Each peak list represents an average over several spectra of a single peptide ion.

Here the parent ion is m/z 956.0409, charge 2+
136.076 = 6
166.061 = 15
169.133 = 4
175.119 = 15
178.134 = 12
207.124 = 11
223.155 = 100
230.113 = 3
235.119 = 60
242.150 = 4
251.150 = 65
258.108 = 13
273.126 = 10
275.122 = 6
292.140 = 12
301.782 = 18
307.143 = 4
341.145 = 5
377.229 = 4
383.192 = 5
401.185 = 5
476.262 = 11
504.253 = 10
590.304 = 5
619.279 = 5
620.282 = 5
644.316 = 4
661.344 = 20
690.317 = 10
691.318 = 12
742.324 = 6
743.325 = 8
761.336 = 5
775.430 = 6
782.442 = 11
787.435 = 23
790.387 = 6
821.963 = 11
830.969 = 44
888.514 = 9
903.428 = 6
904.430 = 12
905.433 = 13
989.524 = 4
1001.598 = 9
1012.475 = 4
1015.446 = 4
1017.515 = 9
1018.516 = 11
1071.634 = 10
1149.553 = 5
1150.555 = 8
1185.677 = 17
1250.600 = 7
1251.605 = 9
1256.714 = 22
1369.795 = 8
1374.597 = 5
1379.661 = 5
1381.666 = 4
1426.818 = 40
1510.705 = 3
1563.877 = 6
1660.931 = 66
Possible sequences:
- HIPHGLANALLIC[+57.0215]NVIR	very strong, 99%
Molecular formula: C85H143N27O21S | Share of listed intensity explained: 61% | Bonds covered: 9 of 16 | From protein: Bifunctional aldehyde-alcohol dehydrogenase AdhE (adhE, P0A9Q7) | Taxon: Escherichia coli
Fragment annotation: 175.12: y1; 661.34: y5; 1071.63: y9; 1185.68: y10; 1256.71: y11; 1369.80: y12; 1426.82: y13; 1563.88: y14; 782.44: y14++; 1660.93: y15; 830.97: y15++; 251.15: b2; 644.32: y5-NH3; 223.16: a2; 207.12: PH-CO internal; 235.12: PH internal; 242.15: GLA internal; 292.14: PHG internal; 476.26: PHGLA internal; 590.30: PHGLAN internal

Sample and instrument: The sample comes from Escherichia coli. Frag. method: HCD.